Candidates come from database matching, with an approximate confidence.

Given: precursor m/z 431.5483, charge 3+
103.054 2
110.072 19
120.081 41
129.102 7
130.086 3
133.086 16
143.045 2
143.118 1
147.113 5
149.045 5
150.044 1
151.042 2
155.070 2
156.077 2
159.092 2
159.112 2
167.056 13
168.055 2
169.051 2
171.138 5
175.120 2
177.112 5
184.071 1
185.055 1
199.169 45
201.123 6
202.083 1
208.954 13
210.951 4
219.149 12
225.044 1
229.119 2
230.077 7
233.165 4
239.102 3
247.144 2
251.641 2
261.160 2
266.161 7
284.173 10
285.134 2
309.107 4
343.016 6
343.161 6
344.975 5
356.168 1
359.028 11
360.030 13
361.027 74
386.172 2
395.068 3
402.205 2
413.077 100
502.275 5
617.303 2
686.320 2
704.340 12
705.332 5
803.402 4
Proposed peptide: NDLFVSDAFHK (99%)
PTMs: none; Calculated mass: 1291.6197 Da; Backbone bonds with an ion: 8 of 10; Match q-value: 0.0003; Neutral mass: 1291.623 Da; Residues whose order the peaks leave open: N1-D2, A8-F9
Fragment matches:
147.11 y1
284.17 y2
502.28 y4
251.64 y4 2+
617.30 y5
704.34 y6
803.40 y7
402.21 y7 2+
230.08 b2
343.16 b3
129.10 y1-H2O
130.09 y1-NH3
266.16 y2-H2O
686.32 y6-H2O
202.08 a2
356.17 int AFH
110.07 Imm-H
120.08 Imm-F

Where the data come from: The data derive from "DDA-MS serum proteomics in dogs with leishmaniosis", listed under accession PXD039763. Sample organism: Canis lupus familiaris. Recorded for this sample: material: serum; extract: SCX elution 100 mM NH4HCO3. Digestion was done with trypsin. Instrument = Q Exactive.